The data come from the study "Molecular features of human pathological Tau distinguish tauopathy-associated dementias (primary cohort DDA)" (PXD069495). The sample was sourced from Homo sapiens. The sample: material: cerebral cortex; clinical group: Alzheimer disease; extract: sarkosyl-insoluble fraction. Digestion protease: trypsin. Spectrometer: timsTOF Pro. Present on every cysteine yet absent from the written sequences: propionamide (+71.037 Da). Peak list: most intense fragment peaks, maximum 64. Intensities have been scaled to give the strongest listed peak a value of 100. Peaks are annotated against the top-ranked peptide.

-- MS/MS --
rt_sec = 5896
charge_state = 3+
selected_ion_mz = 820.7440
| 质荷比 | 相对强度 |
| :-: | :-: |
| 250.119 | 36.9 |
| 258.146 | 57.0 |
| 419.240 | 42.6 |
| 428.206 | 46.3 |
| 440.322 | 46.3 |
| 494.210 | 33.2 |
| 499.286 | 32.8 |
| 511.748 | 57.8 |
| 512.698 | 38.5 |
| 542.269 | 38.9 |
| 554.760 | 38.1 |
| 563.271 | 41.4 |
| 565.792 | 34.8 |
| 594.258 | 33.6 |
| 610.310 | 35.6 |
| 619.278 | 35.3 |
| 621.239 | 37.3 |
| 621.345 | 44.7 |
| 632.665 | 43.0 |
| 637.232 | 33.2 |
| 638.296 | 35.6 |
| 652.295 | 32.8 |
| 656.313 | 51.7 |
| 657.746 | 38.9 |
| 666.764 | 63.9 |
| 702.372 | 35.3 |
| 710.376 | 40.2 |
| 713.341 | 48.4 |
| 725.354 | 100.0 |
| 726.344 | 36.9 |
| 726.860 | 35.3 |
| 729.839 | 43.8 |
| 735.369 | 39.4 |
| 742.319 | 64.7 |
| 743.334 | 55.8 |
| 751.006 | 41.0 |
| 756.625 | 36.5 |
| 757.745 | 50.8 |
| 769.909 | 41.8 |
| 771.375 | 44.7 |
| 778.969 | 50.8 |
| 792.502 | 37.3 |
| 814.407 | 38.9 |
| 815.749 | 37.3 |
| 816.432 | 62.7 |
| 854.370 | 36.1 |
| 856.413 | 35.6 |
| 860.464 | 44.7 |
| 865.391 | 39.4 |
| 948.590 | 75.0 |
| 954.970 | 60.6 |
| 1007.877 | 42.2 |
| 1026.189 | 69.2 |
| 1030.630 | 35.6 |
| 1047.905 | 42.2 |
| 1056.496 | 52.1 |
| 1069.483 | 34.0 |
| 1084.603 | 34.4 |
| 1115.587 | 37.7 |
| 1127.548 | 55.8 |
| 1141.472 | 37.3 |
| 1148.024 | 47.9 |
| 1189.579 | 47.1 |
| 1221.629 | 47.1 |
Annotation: y6 (742.319); y7++ +L (428.206); y9 +SN (1056.496); y12++ +ALA (656.313); y14++ +TE (771.375); b11++ (610.310); b13++ +LA (702.372); y2-H2O (258.146); y5-NH3 (594.258); b10-H2O++ (565.792); precursor-H2O+++ (814.407)
Best hit: IYKVPSTETEALASNLMGMFEK at M+1
Conf.: unlikely
Neutral mass: 2459.210 Da (M+1 peak)